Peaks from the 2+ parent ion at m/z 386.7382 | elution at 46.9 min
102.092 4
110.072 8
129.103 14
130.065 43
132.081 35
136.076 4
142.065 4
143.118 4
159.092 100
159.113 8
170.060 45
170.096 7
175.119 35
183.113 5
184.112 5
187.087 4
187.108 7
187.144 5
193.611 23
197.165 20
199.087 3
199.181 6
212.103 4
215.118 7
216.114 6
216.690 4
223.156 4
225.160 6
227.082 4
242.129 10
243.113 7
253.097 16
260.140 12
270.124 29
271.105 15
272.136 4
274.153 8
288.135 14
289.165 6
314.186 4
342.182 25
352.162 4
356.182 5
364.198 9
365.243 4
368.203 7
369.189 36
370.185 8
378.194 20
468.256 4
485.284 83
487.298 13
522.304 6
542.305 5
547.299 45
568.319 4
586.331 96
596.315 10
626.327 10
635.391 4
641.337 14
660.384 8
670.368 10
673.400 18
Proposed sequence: VSVAQLR, probable
Calculated mass: 771.4603 Da
Mass error: +2.0 ppm
Matched intensity: 8%
Cleavages seen: 4 of 6
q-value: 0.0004
Protein's organism: Mus musculus
Precursor neutral mass: 771.462 Da
Residues the ladder does not order: A4-L6
Assignments: 175.119 (y(1)) | 673.400 (y(6)) | 487.298 (y(4)) | 159.113 (a(2)) | 187.108 (b(2))

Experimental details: This one is from Mus musculus. Sample conditions: genotype: wild type; health: healthy. The digestion used trypsin. Precursors were fragmented using HCD; instrument: Q Exactive HF-X.